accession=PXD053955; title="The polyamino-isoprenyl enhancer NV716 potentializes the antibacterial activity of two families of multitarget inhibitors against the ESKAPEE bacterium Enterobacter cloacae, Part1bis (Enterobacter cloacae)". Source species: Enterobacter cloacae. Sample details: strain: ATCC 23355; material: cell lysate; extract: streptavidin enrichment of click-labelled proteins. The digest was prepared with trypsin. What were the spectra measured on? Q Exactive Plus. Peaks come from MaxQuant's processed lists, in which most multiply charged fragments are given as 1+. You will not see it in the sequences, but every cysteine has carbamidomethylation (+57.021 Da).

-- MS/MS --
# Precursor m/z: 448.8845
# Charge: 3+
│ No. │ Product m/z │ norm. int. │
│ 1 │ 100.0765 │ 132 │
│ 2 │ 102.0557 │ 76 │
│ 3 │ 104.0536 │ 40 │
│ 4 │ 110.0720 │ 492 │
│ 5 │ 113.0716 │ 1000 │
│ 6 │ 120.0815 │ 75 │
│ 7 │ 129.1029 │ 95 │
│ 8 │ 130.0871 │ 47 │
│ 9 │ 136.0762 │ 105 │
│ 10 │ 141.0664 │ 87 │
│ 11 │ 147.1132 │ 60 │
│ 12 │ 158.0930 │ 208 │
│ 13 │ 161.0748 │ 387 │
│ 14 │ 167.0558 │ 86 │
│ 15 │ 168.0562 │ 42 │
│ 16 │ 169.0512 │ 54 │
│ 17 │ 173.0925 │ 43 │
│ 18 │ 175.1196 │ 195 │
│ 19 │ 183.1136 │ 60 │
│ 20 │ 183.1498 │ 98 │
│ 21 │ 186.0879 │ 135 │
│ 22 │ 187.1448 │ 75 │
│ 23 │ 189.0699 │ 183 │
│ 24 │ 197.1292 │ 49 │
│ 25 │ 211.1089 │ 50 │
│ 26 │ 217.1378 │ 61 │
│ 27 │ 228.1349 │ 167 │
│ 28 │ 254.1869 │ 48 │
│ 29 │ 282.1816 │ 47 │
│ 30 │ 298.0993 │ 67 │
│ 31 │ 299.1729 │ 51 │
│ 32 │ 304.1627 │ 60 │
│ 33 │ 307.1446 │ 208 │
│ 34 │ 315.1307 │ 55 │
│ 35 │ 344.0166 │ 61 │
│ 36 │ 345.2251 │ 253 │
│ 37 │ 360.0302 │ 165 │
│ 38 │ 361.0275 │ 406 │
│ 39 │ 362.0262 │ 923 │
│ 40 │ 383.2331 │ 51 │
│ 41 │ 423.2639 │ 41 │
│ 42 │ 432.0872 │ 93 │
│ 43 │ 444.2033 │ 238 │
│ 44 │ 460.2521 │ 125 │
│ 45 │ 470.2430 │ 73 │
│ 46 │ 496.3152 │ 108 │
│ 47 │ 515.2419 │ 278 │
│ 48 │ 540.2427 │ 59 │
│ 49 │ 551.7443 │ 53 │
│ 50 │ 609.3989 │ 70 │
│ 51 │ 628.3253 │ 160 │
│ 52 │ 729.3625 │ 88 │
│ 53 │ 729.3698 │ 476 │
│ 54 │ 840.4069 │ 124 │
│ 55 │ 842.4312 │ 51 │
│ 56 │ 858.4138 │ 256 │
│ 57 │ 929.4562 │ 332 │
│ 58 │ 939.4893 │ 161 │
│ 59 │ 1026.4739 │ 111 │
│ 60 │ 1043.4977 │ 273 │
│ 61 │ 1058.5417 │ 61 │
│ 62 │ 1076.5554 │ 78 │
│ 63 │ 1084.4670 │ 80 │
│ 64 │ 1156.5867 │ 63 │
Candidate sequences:
  GMINAETLAHCK (prob. 0.99)
Mods: only the fixed ones; Elemental formula: C55H93N17O18S2; Calculated monoisotopic mass: 1343.6326 Da; Explained intensity: 40%; Backbone bonds with an ion: 10 of 11; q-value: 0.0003; Source protein: Hydroxyacid dehydrogenase (HWQ14_06310, A0A7H8UBS4); Protein positions: 212-223; Order not fixed by the main ion series: G1-M2
Ions assigned:
- imm. E, 102.0557
- imm. M, 104.0536
- imm. H, 110.0720
- y1-H2O+, 129.1029
- y1-NH3+, 130.0871
- y1+, 147.1132
- a2+, 161.0748
- b2+, 189.0699
- internal INA, 299.1729
- y2+, 307.1446
- internal NAE, 315.1307
- y3+, 444.2033
- y4+, 515.2419
- y5+, 628.3253
- y6+, 729.3698
- y7-H2O+, 840.4069
- y7+, 858.4138
- y8+, 929.4562
- y9-NH3+, 1026.4739
- y9+, 1043.4977
- y10+, 1156.5867